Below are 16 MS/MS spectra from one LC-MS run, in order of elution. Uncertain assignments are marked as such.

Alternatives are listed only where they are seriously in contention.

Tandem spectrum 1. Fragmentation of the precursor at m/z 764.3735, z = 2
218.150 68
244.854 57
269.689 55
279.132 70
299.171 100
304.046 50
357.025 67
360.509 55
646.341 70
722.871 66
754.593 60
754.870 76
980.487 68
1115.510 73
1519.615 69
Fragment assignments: y2 +AK (218.150), y9 (1115.510), b3 +QGI (299.171), prec-H2O²⁺ (754.870)
Peptide candidates:
- QGIITEEM[+15.9949]EYVAK via the M+1 peak [unlikely]

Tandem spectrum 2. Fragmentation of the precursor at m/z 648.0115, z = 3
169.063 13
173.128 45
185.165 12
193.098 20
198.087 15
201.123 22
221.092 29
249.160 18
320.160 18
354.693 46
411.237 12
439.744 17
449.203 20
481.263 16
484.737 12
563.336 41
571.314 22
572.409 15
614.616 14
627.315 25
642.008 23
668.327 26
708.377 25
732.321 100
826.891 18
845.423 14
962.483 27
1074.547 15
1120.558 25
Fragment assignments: y9 (962.483), y11 +GT (1120.558), b5 (571.314), b6 +H (708.377), b6²⁺ (354.693), b7²⁺ +I (411.237), b8²⁺ +G (439.744), b9-H2O²⁺ (481.263), prec-NH3³⁺ (642.008)
Peptide candidates:
- RTLAEHIGTPDIASGFQK via the M+1 peak [probable]

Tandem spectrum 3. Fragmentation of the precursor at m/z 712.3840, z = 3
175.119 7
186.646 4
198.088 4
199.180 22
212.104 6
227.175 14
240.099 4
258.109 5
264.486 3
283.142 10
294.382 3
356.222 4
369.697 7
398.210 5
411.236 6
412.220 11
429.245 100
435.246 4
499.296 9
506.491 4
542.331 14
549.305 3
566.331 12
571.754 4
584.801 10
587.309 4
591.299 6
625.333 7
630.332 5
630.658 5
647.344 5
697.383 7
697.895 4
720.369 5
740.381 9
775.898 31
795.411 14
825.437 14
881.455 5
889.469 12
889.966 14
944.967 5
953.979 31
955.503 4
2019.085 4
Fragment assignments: y1 +R (175.119), y8²⁺ (499.296), y12²⁺ (740.381), y13²⁺ +A (775.898), y14²⁺ +V (825.437), y15²⁺ +Q (889.469), y16²⁺ +E (953.979), b2 +LI (227.175), b3 +E (356.222), b11²⁺ (625.333), y16-H2O²⁺ (944.967), a2 (199.180), y15²⁺ 13C (889.966)
Peptide candidates:
- LIEQVATEHDLPERVVER via the M+2 peak [probable]

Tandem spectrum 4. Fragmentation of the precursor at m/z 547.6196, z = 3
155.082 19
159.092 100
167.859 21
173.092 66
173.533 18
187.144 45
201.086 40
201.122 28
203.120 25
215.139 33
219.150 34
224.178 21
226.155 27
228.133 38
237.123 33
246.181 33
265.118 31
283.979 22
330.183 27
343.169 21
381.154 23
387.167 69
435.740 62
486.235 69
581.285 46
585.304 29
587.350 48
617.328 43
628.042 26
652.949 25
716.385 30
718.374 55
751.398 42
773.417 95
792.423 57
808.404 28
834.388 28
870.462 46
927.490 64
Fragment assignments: y2 +VK (246.181), y6 (587.350), y8 +GE (773.417), y9 +P (870.462), y9²⁺ (435.740), y10 +G (927.490), b2 +AE (201.086), b3 +W (387.167), b4 +V (486.235), b5 +V (585.304), a2 (173.092), int GP (155.082), int VQ (228.133), immonium W (159.092)
Peptide candidates:
- AEWVVQGPGENAGVVK via the M+1 peak [confident]

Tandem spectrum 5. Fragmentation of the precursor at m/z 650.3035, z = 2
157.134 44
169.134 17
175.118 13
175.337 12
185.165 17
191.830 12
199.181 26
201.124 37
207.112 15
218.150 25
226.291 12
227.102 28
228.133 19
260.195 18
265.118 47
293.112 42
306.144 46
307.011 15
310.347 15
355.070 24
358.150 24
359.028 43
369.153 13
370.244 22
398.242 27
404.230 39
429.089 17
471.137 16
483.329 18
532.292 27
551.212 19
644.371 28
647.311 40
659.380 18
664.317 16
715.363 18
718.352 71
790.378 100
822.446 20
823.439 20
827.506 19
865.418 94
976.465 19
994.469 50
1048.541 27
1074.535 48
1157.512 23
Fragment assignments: y2 +AK (218.150), y3 +W (404.230), y4 +Q (532.292), y5 +N[+0.9840] (647.311), y6 +A (718.352), y7 +F (865.418), y8 +E (994.469), y9 +Y (1157.512), b3 +AAY (306.144), y2-NH3 (201.124)
Peptide candidates:
- AAYEFAN[+0.9840]QWAK [probable]

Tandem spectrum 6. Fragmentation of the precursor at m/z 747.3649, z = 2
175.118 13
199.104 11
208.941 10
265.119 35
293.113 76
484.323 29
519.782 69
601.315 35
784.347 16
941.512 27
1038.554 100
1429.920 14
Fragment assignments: y1 +R (175.118), y4 +PVI (484.323), y8 (941.512), y9 +P (1038.554), y9²⁺ (519.782), y10²⁺ +Y (601.315), b2 +YE (293.113), a2 (265.119)
Peptide candidates:
- YEYPGD[+57.0215]EVPVIR [unlikely]
- YEYPGDE[+57.0215]VPVIR [unlikely]

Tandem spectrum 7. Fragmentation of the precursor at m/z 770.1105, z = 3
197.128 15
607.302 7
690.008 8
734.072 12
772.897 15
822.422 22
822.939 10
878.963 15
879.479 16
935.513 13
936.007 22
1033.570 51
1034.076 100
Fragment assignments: y14²⁺ (772.897), y15²⁺ +V (822.422), y16²⁺ +L (878.963), y17²⁺ +I (935.513), y19²⁺ +PV (1033.570), y17²⁺ 13C (936.007), y19²⁺ 13C (1034.076)
Peptide candidates:
- KIPVILVVGDREAQNNTVSVR via the M+1 peak [probable]

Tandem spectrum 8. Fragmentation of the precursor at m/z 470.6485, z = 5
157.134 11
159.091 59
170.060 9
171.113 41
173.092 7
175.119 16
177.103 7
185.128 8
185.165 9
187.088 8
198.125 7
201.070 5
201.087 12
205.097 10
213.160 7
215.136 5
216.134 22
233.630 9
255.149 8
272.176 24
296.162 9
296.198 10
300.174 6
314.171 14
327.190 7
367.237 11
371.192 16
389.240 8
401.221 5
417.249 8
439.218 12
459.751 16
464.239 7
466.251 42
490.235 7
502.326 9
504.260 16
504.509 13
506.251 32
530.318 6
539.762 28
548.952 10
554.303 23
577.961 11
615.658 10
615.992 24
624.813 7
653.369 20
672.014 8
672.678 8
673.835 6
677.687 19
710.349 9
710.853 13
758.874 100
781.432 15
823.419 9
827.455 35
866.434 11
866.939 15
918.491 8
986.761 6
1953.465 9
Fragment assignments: y1 +R (175.119), y3 +LE (417.249), y4 +H (554.303), y5 +V (653.369), y5²⁺ (327.190), y6 +Q (781.432), y7 +H (918.491), y7²⁺ (459.751), y8²⁺ +C[+57.0215] (539.762), y10²⁺ +GI (624.813), y12²⁺ +GN (710.349), y13²⁺ +P (758.874), y13³⁺ (506.251), y14³⁺ +K (548.952), y15²⁺ +S (866.434), y15³⁺ (577.961), y16³⁺ +L (615.658), y17³⁺ +W (677.687), b2 +FG (205.097), b4 +IW (504.260), b2-H2O (187.088), b3-H2O (300.174), a2 (177.103), int GI (171.113), int SK-H2O (198.125), int SK (216.134), immonium W (159.091), y16³⁺ 13C (615.992), y12²⁺ 13C (710.853), y15²⁺ 13C (866.939)
Peptide candidates:
- FGIWLSKPGNGIC[+57.0215]HQVHLER via the M+1 peak [confident]

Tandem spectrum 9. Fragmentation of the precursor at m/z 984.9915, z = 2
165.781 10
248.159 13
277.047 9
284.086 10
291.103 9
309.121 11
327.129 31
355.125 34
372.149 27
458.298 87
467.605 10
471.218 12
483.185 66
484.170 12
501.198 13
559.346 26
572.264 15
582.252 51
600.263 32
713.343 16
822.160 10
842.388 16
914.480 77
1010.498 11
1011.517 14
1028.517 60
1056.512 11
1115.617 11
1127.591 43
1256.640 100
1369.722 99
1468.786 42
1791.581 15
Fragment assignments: y2 +TK (248.159), y4 +PI (458.298), y5 +T (559.346), y8 +PEE (914.480), y9 +N (1028.517), y10 +V (1127.591), y11 +E (1256.640), y12 +I (1369.722), y13 +V (1468.786), b5 (501.198), b6 +V (600.263), b7 +I (713.343), b8 +E (842.388), b3-H2O (284.086), b4-H2O (355.125), b5-H2O (483.185), b5-NH3 (484.170), b6-H2O (582.252), a6 (572.264), int N[+0.9840]GAQ (372.149)
Peptide candidates:
- EN[+0.9840]GAQVIEVNPEETPITK [confident]

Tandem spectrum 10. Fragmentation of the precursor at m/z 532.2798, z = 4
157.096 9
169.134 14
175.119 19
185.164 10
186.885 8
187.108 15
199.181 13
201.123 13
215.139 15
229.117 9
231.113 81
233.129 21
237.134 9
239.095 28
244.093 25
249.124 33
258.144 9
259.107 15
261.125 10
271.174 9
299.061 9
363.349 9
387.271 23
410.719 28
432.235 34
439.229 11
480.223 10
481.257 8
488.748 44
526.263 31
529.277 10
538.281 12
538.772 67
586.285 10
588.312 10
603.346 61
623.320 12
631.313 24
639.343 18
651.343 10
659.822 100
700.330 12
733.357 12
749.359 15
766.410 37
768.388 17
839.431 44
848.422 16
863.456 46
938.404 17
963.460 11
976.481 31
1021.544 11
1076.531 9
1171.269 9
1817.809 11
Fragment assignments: y1 +R (175.119), y3 +VL (387.271), y5 +SE (603.346), y6 +Y (766.410), y7 +P (863.456), y7²⁺ (432.235), y11²⁺ (639.343), b4 (529.277), b5 +G (586.285), b6 +Y (749.359), b7 +V (848.422), b8²⁺ +I (481.257), b9 +D (1076.531), b9²⁺ (538.772), b10²⁺ +V (588.312), y2-NH3 (271.174), y17-NH3²⁺ (976.481), b11-NH3²⁺ (623.320)
Peptide candidates:
- RKEDGYVIDVSPYSEVLR via the M+1 peak [confident]

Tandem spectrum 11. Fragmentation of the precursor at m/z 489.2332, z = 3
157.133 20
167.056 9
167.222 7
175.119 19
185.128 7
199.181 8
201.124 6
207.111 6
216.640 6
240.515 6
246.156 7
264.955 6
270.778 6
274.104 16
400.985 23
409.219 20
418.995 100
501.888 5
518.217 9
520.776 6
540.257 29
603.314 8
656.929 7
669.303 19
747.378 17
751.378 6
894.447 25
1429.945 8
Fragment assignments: y1 +R (175.119), y2 +A (246.156), y3 +Y (409.219), y4 +M (540.257), y5 +E (669.303)
Peptide candidates:
- EYKDIFEMYAR via the M+1 peak [confident]

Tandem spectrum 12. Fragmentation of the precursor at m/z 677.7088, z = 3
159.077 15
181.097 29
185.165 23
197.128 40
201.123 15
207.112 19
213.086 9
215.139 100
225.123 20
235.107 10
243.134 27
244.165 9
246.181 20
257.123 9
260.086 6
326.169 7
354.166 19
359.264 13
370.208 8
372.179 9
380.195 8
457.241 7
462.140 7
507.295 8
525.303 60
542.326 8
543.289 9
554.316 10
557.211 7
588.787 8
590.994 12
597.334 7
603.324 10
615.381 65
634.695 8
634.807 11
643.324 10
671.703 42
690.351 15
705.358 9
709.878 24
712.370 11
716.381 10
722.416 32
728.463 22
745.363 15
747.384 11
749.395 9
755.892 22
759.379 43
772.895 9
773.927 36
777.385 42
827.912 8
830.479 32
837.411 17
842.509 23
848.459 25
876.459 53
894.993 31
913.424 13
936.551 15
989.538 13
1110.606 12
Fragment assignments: y2 +VK (246.181), y3 +L (359.264), y4²⁺ +Q (244.165), y6 +GA (615.381), y7 +I (728.463), y8 +N (842.509), y12²⁺ (709.878), y13²⁺ +K (773.927), y14²⁺ +L (830.479), y15²⁺ +E (894.993), y16³⁺ +I (634.695), b2 +EI (243.134), b3 +E (372.179), b13²⁺ (772.895), b2-H2O (225.123), b3-H2O (354.166), b10-H2O²⁺ (643.324), b14-H2O²⁺ (827.912), a2 (215.139), prec-H2O³⁺ (671.703), int GAQ (257.123), int IGAQ (370.208), int LKD[+57.0215]K (542.326)
Peptide candidates:
- EIELKD[+57.0215]KFENIGAQLVK [unlikely]
- EIELKDKFE[+57.0215]NIGAQLVK [unlikely]
- EIELKDK[+57.0215]FENIGAQLVK [unlikely]

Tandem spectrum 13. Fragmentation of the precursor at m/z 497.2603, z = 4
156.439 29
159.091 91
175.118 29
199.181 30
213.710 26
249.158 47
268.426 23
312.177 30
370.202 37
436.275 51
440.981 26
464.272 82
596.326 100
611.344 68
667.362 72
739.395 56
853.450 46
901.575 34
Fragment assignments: y1 +R (175.118), y2 +H (312.177), y5 +GNL (596.326), y6 +A (667.362), y7 +W (853.450), b4 (464.272), b5 +F (611.344), b6 +Q (739.395), b6²⁺ (370.202), a4 (436.275), immonium W (159.091)
Peptide candidates:
- RHGIFQLYDWAGNLHR via the M+3 peak [confident]

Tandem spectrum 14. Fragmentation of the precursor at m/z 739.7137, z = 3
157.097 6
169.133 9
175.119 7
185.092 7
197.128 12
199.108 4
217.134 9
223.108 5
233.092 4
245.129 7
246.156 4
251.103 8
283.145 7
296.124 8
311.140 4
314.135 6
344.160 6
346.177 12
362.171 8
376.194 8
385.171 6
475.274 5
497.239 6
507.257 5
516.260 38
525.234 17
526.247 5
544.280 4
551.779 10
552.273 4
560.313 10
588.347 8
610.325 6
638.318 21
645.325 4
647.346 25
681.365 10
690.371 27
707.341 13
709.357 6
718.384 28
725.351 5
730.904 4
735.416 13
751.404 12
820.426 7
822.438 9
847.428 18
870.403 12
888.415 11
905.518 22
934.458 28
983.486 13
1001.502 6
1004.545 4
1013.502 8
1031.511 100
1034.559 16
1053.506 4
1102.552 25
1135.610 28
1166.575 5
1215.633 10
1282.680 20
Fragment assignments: y1 +R (175.119), y2 +A (246.156), y5 +SNL (560.313), y6 +S (647.346), y7 +A (718.384), y8 +E (847.428), y9 +S (934.458), y10 +P (1031.511), y10²⁺ (516.260), y11 +A (1102.552), y11²⁺ (551.779), y12 +I (1215.633), b2 +YS (251.103), b6 (725.351), b7 +Y (888.415), b8 +I (1001.502), b11 +IAP (1282.680), y10-H2O (1013.502), y10-H2O²⁺ (507.257), b2-H2O (233.092), b3-H2O (346.177), b5-H2O (544.280), b6-H2O (707.341), b7-H2O (870.403), b8-H2O (983.486), a2 (223.108), int PS-CO (157.097), int PS (185.092), int PT (199.108), int PSE-H2O (296.124), int PSE (314.135), int PTY-H2O (344.160), int PTY (362.171), int APSE (385.171), int PTYY (525.234), int PTYYI (638.318), int PTYYII (751.404)
Peptide candidates:
- YSIPTYYIIAPSEASSNLAR via the M+1 peak [confident]

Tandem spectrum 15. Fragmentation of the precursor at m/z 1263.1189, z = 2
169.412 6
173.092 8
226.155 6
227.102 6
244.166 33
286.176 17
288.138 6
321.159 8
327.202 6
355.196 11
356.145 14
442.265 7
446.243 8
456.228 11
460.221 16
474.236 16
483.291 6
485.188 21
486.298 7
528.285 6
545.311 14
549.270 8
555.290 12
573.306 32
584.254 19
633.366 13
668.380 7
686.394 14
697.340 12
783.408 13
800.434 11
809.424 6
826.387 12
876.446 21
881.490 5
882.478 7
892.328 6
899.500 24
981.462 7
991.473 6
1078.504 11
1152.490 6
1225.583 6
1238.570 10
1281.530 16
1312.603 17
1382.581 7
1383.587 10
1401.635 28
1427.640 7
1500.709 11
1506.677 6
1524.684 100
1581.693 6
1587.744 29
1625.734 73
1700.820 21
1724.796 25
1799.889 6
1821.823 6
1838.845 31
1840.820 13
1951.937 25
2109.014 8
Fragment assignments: y2 +PK (244.166), y4 +LE (486.298), y5 +F (633.366), y8 +GGE (876.446), y9 +D (991.473), y10 +S (1078.504), y11 +F (1225.583), y12 +S (1312.603), y13 +D (1427.640), y14 +P (1524.684), y15 +T (1625.734), y16 +V (1724.796), y17 +N (1838.845), y18 +L (1951.937), b2 +TA (173.092), b3 +I (286.176), b5 +MG (474.236), b6 +V (573.306), b7 +L (686.394), b8 +N (800.434), b9 +V (899.500), y2-H2O (226.155), y3-H2O (355.196), y14-H2O (1506.677), y17-NH3 (1821.823), b5-H2O (456.228), b6-H2O (555.290), b7-H2O (668.380), b8-NH3 (783.408), b9-H2O (881.490), b9-NH3 (882.478), a5 (446.243), a6 (545.311), int EP (227.102), int MGV (288.138), int VLN (327.202)
Peptide candidates:
- TAIMGVLNVTPDSFSDGGEFLEPK via the M+1 peak [confident]

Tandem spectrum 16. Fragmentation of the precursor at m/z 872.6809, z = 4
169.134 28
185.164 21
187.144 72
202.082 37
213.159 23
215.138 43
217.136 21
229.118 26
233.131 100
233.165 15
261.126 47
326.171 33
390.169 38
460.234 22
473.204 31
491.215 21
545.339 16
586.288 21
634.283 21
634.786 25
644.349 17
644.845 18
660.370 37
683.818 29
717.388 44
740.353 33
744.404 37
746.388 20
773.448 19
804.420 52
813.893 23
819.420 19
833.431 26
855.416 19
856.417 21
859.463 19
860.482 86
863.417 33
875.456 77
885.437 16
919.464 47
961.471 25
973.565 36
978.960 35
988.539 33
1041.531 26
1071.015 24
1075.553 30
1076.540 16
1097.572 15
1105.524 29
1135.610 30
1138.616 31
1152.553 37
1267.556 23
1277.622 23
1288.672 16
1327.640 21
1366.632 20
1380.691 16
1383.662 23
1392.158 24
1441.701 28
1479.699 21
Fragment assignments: y4 (545.339), y5 +D (660.370), y6 +I (773.448), y7 +S (860.482), y8 +I (973.565), y11²⁺ +GQE (644.349), y18²⁺ (1097.572), y22²⁺ (1327.640), y22³⁺ (885.437), y23²⁺ +E (1392.158), y24²⁺ +V (1441.701), y24³⁺ (961.471), b2 +M[+15.9949]I (261.126), b3 +E (390.169), b4 +T (491.215), y23-NH3²⁺ (1383.662), b3-CH4SO (326.171), b4-H2O (473.204), b5-H2O (586.288), a2 (233.131), y11²⁺ 13C (644.845)
Peptide candidates:
- M[+15.9949]IETIVETDDELMEKYLEGQEISIDELRK via the M+2 peak [confident]

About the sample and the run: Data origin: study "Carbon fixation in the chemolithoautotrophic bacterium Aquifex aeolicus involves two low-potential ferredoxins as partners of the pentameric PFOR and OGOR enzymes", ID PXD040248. This sample is of Aquifex aeolicus origin. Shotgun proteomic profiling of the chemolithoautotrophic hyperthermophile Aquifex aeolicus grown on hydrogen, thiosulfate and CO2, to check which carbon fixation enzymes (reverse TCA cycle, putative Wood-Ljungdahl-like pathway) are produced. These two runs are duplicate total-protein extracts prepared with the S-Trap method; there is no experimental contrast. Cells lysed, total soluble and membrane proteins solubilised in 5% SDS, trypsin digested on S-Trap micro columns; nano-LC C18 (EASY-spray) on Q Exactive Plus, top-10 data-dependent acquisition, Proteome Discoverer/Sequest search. Sample conditions: strain: VF5; material: cells; medium: SME mineral medium with H2/CO2 and thiosulfate; time: late exponential phase; extract: soluble fraction. The sample was digested using trypsin. For these spectra the fragmentation method was HCD.